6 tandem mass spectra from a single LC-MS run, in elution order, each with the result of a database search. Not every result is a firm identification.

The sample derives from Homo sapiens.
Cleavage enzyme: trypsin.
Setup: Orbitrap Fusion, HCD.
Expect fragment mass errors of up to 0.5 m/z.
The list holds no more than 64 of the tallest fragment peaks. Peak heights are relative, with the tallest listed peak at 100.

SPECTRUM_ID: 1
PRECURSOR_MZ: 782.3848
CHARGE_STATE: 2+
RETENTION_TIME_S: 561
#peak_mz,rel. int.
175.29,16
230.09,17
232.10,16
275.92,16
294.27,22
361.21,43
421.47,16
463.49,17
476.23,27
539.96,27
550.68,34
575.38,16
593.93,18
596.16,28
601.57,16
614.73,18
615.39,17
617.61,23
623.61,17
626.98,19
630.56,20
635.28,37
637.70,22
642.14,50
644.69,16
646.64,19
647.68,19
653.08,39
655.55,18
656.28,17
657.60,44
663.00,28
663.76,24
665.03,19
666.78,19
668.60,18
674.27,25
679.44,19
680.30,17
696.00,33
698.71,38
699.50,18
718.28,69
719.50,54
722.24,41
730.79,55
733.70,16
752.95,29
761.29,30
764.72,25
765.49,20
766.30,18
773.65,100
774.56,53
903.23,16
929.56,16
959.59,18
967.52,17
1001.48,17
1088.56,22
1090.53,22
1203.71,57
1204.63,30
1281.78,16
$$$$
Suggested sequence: VGHANRPLQDDEGR
Certainty: 99%
Annotation:
y1+: 175.29
y2+: 232.10
y3+: 361.21
y4+: 476.23
y8+: 929.56
b3+: 294.27
b6+: 635.28
b10+: 1088.56
b11+: 1203.71
prec-H2O++: 773.65
b11+ isotope: 1204.63

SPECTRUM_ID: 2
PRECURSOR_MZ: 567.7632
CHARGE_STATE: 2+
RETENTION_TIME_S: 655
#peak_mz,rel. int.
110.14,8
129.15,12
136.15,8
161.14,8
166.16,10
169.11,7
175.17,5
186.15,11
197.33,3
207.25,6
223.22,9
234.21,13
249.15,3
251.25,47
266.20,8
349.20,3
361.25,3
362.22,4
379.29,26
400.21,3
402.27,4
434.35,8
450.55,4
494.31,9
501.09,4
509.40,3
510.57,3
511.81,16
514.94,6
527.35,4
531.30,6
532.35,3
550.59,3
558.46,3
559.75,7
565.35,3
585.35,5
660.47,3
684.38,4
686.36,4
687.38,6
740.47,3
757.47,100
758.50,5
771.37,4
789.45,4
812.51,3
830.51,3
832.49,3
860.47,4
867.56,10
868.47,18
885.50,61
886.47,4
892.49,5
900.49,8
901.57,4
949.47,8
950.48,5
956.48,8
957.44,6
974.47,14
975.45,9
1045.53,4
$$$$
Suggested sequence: GQYVHTGSSGAA
Certainty: 99%
Annotation:
y2+: 161.14
y8+: 687.38
y10+: 949.47
b2+: 186.15
b3+: 349.20
b5+: 585.35
b6+: 686.36
b8+: 830.51
b10+: 974.47
b11+: 1045.53
b2-NH3+: 169.11
b8-H2O+: 812.51
b9-NH3+: 900.49
b10-H2O+: 956.48
imm H: 110.14
imm Y: 136.15
b9-NH3+ isotope: 901.57
y10+ isotope: 950.48
b10+ isotope: 975.45

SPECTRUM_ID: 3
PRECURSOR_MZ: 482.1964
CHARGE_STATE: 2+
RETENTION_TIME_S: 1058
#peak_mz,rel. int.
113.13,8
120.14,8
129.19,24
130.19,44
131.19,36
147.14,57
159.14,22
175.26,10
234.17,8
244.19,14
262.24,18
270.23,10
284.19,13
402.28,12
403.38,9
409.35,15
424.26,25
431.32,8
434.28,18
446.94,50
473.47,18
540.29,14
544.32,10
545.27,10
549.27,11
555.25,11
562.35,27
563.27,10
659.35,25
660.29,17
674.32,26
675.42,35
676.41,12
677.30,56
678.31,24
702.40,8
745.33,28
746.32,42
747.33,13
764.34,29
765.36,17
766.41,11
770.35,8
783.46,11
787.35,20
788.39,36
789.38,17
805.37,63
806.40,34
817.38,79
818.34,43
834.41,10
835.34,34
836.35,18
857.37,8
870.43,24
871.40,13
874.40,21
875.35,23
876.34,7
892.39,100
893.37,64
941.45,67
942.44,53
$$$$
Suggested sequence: ASQDMFDK and a sodium ion in place of a proton (+21.982 Da), position not fixed by the fragments
Certainty: 90%
Annotation:
y1+: 147.14
y2+: 262.24
y3+: 409.35
y4+: 540.29
y5+: 677.30
y6+: 805.37
y7+: 892.39
y7++: 446.94
b2+: 159.14
b4+: 424.26
b5+: 555.25
b6+: 702.40
b7+: 817.38
y1-H2O+: 129.19
y2-H2O+: 244.19
y6-H2O+: 787.35
y7-H2O+: 874.40
y7-NH3+: 875.35
b3-NH3+: 270.23
a6+: 674.32
prec-H2O++: 473.47
imm F: 120.14
y5+ isotope: 678.31
y6+ isotope: 806.40
b7+ isotope: 818.34
y7-NH3+ isotope: 876.34
y7+ isotope: 893.37

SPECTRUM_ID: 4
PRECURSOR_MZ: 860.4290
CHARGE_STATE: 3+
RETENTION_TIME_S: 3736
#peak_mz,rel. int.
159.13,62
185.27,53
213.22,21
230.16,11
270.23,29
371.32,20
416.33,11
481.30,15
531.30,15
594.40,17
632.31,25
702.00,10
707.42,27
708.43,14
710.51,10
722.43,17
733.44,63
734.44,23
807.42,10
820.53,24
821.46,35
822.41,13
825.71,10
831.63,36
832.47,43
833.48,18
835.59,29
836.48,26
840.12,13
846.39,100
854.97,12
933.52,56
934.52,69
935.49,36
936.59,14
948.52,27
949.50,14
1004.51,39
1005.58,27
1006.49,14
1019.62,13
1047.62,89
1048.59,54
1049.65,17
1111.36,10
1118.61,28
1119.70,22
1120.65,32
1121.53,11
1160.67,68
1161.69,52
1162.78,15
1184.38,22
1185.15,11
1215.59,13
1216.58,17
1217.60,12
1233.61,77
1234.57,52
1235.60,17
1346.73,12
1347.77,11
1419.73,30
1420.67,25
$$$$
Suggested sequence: IVGAPMHDLLLWNN(+0.98)ATVTTC(+57.02)HSK
Certainty: 50%
Not ruled out: IVGAPMHDLLLWN(+0.98)NATVTTC(+57.02)HSK, probability 45%
Annotation for the first candidate:
y3+: 371.32
y4+: 531.30
y5+: 632.31
y6+: 733.44
y7+: 832.47
y8+: 933.52
y9+: 1004.51
y12+: 1419.73
y12++: 710.51
y21++: 1184.38
b2+: 213.22
b3+: 270.23
b8+: 821.46
b9+: 934.52
b10+: 1047.62
b11+: 1160.67
b12+: 1346.73
y11-H2O+: 1215.59
y11-NH3+: 1216.58
a2+: 185.27
a10+: 1019.62
y11+ or y22++: 1233.61
imm W: 159.13
y6+ isotope: 734.44
b8+ isotope: 822.41
y7+ isotope: 833.48
b9+ isotope: 935.49
y9+ isotope: 1005.58
b10+ isotope: 1048.59
b11+ isotope: 1161.69
y11-NH3+ isotope: 1217.60
b12+ isotope: 1347.77
y12+ isotope: 1420.67

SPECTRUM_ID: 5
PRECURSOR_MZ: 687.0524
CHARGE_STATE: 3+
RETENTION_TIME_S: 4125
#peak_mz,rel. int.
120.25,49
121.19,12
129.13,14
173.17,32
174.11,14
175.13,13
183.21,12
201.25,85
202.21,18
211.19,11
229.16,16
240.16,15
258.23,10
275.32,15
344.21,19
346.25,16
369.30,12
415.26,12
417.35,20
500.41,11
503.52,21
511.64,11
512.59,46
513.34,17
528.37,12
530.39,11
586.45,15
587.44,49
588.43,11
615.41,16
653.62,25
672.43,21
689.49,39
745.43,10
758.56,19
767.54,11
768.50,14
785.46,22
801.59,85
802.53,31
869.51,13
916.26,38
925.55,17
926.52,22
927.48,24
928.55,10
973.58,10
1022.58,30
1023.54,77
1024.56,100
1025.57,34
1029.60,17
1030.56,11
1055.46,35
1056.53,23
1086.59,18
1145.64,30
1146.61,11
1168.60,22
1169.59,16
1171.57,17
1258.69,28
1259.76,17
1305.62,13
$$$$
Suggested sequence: KEPLFGISTGN(+0.98)LITGLAAGAK
Certainty: 98%
Annotation:
y3+: 275.32
y4+: 346.25
y5+: 417.35
y6+: 530.39
y7+: 587.44
y9+: 801.59
y11+: 1029.60
y12+: 1086.59
b2+: 258.23
b5+: 615.41
b6+: 672.43
b7+: 785.46
b9+: 973.58
b11+: 1145.64
b12+: 1258.69
y1-H2O+: 129.13
y6-NH3+: 513.34
b2-H2O+: 240.16
b7-H2O+: 767.54
b7-NH3+: 768.50
imm F: 120.25
y7+ isotope: 588.43
y9+ isotope: 802.53
b11+ isotope: 1146.61
b12+ isotope: 1259.76

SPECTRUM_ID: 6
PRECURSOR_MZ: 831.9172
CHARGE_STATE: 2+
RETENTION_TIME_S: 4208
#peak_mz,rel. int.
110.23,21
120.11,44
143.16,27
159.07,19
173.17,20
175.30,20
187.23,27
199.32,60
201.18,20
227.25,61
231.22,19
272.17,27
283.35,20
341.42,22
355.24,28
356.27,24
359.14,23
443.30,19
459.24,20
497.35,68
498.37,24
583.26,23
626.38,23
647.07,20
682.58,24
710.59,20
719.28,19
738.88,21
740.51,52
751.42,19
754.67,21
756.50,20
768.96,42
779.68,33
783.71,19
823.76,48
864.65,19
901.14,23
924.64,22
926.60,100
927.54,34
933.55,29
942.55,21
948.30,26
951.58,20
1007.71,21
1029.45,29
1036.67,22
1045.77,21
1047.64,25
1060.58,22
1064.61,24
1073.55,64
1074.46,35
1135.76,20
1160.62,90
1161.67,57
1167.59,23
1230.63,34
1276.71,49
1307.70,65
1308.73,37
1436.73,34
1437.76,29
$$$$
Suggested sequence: LLEFSFWNEPQPR
Certainty: 99%
Annotation:
y1+: 175.30
y2+: 272.17
y4+: 497.35
y5+: 626.38
y6+: 740.51
y7+: 926.60
y8+: 1073.55
y9+: 1160.62
y10+: 1307.70
y11+: 1436.73
b2+: 227.25
b3+: 356.27
a2+: 199.32
imm F: 120.11
imm W: 159.07
y4+ isotope: 498.37
y7+ isotope: 927.54
y8+ isotope: 1074.46
y9+ isotope: 1161.67
y10+ isotope: 1308.73
y11+ isotope: 1437.76